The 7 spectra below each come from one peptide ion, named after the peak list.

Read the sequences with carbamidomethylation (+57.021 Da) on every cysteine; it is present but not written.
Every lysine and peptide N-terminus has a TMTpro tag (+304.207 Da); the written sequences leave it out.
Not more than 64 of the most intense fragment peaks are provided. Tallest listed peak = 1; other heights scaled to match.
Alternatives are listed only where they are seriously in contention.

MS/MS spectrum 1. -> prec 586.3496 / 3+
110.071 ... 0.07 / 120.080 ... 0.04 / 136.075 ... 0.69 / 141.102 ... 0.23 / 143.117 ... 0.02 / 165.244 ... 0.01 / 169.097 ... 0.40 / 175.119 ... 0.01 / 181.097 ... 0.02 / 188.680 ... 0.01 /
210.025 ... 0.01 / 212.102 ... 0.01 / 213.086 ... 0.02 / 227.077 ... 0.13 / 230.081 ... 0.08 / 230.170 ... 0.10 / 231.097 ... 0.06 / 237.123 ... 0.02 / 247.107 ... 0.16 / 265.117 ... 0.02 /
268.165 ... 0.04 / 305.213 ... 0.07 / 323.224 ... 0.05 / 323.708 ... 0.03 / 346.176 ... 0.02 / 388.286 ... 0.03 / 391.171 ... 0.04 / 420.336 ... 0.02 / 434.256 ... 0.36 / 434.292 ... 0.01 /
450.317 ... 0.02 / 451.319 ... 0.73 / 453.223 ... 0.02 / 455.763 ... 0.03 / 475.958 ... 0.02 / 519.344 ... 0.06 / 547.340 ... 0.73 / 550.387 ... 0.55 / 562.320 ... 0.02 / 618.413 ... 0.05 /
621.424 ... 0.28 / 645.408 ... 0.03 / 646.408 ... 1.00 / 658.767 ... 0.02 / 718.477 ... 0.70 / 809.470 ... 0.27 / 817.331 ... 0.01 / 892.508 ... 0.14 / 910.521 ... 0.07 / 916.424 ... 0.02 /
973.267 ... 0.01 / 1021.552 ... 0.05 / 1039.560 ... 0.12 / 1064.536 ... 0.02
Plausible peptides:
#1 EIVYTEPAVK (very strong, 99%)
Precursor mass error: +0.1 ppm
Order taken from the database: none
Interpreted peaks: 136.075 (Y immonium), 141.102 (internal-PA-CO), 169.097 (internal-PA), 213.086 (internal-TE-H2O), 231.097 (internal-TE), 237.123 (internal-YT-CO), 247.107 (internal-YT-H2O), 265.117 (internal-YT), 268.165 (internal-PAV), 305.213 (whole tag), 434.256 (b1), 434.292 (y1-NH3), 451.319 (y1), 519.344 (a2), 547.340 (b2), 550.387 (y2), 618.413 (a3), 621.424 (y3), 646.408 (b3), 718.477 (y4), 809.470 (b4), 892.508 (b5-H2O), 910.521 (b5), 1021.552 (b6-H2O), 1039.560 (b6)

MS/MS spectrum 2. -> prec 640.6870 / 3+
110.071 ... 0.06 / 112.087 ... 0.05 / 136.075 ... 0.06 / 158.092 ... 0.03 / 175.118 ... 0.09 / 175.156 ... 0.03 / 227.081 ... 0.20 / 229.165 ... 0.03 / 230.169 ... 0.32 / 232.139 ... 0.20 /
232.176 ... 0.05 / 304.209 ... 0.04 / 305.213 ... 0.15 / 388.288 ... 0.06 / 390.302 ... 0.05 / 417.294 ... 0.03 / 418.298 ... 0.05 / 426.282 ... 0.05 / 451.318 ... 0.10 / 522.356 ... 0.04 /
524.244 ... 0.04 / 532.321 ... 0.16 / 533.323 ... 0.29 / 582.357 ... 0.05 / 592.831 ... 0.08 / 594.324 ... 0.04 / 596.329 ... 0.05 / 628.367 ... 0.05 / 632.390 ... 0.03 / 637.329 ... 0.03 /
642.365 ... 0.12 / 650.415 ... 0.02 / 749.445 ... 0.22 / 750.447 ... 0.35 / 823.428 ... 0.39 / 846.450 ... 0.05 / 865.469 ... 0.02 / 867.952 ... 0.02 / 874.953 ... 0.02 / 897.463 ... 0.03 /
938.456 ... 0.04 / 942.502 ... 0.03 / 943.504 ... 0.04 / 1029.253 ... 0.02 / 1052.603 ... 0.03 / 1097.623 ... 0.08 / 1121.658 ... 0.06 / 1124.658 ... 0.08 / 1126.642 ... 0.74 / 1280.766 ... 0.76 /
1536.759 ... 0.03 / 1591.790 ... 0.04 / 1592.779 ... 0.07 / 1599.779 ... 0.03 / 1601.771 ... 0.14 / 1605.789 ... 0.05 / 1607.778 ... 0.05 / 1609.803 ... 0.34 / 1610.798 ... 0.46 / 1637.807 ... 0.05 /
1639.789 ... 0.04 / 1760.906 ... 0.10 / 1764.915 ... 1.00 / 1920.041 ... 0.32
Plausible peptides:
#1 NKM[Oxidation]DAVLYEGR (strong, 90%)
Precursor mass error: -2.1 ppm
Order taken from the database: N1-K2, M3-A5, Y8-E9
Interpreted peaks: 112.087 (R-NH3 immonium), 136.075 (Y immonium), 158.092 (y1-NH3), 175.118 (y1), 232.139 (y2), 305.213 (whole tag), 426.282 (b2^2), 524.244 (y4), 592.831 (b5^2), 637.329 (y5), 642.365 (b6^2), 1920.041 (prec)

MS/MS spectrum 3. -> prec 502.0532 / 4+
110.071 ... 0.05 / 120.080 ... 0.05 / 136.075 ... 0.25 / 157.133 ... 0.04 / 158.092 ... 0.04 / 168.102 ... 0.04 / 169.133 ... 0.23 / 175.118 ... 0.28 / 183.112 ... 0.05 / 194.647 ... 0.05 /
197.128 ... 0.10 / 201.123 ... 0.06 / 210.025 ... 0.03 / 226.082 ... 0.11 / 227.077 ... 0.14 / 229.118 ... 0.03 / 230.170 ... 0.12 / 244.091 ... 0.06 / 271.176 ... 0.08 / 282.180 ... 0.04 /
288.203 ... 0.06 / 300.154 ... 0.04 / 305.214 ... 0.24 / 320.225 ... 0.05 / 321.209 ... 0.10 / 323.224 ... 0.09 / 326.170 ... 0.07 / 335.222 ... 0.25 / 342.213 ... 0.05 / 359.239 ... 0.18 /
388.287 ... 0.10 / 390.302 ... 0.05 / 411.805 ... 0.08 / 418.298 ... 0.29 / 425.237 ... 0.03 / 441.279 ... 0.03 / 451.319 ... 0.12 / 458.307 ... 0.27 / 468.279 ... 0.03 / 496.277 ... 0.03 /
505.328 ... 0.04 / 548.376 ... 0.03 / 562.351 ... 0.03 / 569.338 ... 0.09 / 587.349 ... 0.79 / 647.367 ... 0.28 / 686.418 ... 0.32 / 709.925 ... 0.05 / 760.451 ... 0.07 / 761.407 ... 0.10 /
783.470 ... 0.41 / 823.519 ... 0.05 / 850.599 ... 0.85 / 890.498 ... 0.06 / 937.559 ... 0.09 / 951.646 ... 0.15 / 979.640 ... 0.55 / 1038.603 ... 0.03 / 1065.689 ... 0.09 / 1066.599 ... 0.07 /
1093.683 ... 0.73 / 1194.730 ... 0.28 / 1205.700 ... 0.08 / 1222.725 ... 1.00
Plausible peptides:
#1 LKENEPVEVALR (very strong, 99%)
Precursor mass error: -1.4 ppm
Order taken from the database: none
Interpreted peaks: 158.092 (y1-NH3), 169.133 (internal-PV-CO), 175.118 (y1), 197.128 (internal-PV), 201.123 (internal-VE-CO), 226.082 (internal-EN-H2O), 229.118 (internal-VE), 244.091 (internal-EN), 271.176 (y2-NH3), 288.203 (y2), 300.154 (internal-EVA), 305.214 (whole tag), 326.170 (internal-EPV), 342.213 (y3-NH3), 359.239 (y3), 390.302 (a1), 418.298 (b1), 425.237 (internal-PVEV), 441.279 (y4-NH3), 458.307 (y4), 496.277 (internal-PVEVA), 562.351 (internal-KE), 569.338 (y5-H2O), 587.349 (y5), 686.418 (y6), 709.925 (b7^2), 783.470 (y7), 850.599 (b2), 951.646 (a3), 979.640 (b3), 1065.689 (a4), 1093.683 (b4), 1194.730 (a5), 1205.700 (b5-NH3), 1222.725 (b5)

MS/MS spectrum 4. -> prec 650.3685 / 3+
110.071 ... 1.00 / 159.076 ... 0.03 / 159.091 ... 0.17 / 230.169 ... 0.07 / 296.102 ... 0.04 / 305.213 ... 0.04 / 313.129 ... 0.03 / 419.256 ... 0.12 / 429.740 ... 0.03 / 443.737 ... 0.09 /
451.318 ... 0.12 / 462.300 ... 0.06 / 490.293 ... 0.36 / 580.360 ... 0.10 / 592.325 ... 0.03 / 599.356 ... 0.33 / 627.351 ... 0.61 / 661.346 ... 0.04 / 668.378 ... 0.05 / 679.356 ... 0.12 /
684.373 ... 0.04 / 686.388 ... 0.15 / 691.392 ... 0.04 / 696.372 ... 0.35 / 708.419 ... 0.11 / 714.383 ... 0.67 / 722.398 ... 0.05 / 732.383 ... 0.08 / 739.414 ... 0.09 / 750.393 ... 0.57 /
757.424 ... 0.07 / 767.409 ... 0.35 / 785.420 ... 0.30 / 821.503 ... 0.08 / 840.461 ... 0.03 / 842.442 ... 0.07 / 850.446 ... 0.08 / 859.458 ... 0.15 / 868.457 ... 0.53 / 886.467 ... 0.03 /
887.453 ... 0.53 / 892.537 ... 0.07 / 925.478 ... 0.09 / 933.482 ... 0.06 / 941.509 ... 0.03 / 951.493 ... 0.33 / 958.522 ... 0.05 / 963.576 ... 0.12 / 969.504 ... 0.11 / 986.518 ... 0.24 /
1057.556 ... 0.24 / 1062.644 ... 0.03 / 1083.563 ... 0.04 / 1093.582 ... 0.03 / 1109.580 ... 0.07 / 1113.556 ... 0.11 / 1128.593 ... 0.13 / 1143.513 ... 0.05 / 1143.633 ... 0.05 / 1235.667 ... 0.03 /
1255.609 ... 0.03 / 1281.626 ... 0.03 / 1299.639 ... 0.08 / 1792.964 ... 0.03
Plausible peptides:
#1 ESASAHVAALQEK (very strong, 99%)
Precursor mass error: -2.0 ppm
Order taken from the database: E1-A3
Interpreted peaks: 110.071 (H immonium), 159.076 (internal-SA), 305.213 (whole tag), 451.318 (y1), 580.360 (y2), 592.325 (b3), 661.346 (b4-H2O), 679.356 (b4), 691.392 (y3-NH3), 708.419 (y3), 722.398 (a5), 732.383 (b5-H2O), 750.393 (b5), 821.503 (y4), 859.458 (a6), 887.453 (b6), 892.537 (y5), 958.522 (a7), 963.576 (y6), 986.518 (b7), 1057.556 (b8), 1062.644 (y7), 1128.593 (b9)

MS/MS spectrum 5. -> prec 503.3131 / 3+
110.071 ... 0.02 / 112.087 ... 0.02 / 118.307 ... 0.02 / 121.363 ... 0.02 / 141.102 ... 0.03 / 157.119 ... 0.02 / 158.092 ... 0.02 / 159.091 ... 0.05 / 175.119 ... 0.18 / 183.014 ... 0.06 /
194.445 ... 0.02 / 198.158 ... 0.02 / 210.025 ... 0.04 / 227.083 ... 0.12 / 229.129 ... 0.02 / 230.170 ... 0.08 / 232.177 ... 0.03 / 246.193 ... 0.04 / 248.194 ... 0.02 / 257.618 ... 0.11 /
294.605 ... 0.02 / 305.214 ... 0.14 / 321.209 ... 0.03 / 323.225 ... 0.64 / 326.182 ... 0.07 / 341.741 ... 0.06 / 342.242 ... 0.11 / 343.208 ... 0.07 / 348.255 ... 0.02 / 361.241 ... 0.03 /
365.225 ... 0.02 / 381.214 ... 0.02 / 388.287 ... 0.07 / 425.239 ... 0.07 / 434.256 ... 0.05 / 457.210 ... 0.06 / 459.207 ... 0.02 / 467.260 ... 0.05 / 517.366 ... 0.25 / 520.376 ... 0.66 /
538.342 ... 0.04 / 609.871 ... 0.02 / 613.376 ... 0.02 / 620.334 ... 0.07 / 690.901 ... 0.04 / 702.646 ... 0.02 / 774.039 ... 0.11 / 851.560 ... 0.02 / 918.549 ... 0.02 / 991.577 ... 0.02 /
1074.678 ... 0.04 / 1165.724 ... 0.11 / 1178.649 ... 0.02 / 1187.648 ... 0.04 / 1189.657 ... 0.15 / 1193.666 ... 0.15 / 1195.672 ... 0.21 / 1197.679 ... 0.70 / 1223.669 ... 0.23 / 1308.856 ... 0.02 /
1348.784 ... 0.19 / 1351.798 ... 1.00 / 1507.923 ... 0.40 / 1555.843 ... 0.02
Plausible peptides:
#1 EWLKPAR (strong, 85%)
Precursor mass error: +0.5 ppm
Order taken from the database: L3-K4, P5-A6
Interpreted peaks: 112.087 (R-NH3 immonium), 158.092 (y1-NH3), 159.091 (W immonium), 175.119 (y1), 229.129 (y2-NH3), 305.214 (whole tag), 326.182 (y3-NH3), 343.208 (y3), 434.256 (b1), 620.334 (b2), 1074.678 (y6), 1165.724 (b4), 1507.923 (prec)

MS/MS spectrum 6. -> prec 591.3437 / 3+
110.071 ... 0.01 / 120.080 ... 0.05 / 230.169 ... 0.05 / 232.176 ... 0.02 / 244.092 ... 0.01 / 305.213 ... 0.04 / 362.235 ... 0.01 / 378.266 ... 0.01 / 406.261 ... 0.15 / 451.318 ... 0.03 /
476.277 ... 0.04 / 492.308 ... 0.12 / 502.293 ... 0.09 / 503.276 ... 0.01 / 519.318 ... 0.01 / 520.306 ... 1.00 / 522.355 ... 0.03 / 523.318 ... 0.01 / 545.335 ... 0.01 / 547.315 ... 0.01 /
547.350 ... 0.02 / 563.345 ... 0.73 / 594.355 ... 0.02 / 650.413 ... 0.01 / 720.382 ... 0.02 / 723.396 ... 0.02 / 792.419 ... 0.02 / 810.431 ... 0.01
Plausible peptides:
#1 FAAESAQLQAK (strong, 90%)
Precursor mass error: -1.8 ppm
Order taken from the database: F1-A2, A6-L8
Interpreted peaks: 120.080 (F immonium), 305.213 (whole tag), 451.318 (y1), 522.355 (y2), 523.318 (b2), 594.355 (b3), 650.413 (y3), 723.396 (b4), 792.419 (b5-H2O), 810.431 (b5)

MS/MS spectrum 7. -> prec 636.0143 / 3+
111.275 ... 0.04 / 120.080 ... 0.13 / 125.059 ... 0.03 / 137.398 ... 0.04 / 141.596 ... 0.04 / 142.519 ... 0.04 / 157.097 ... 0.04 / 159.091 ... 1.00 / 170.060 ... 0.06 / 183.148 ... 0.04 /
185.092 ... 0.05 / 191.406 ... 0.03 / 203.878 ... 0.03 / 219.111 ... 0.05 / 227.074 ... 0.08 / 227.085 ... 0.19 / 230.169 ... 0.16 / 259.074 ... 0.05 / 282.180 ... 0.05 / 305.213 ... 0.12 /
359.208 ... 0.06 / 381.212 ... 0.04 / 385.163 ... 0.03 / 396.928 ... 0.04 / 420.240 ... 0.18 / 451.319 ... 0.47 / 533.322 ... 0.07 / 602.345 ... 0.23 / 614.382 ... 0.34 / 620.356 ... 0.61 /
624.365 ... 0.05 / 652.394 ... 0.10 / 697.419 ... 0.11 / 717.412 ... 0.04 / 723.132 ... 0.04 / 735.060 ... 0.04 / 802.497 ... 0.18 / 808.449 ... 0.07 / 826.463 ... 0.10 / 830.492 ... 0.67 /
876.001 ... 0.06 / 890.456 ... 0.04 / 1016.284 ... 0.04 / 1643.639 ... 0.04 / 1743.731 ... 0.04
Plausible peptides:
#1 DLSPLWEM[Oxidation]YK (very strong, 99%)
Precursor mass error: +0.4 ppm
Order taken from the database: none
Interpreted peaks: 157.097 (internal-SP-CO), 159.091 (W immonium), 185.092 (internal-SP), 305.213 (whole tag), 381.212 (y3^2), 420.240 (b1), 451.319 (y1), 533.322 (b2), 602.345 (b3-H2O), 614.382 (y2), 620.356 (b3), 697.419 (y3-CH4SO), 717.412 (b4), 802.497 (a5), 826.463 (y4-CH4SO), 830.492 (b5), 890.456 (y4)

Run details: Protease: trypsin. MS/MS acquired on Orbitrap Exploris 480. Multiply charged fragments may be listed at their singly charged m/z, since the data were charge-deconvoluted.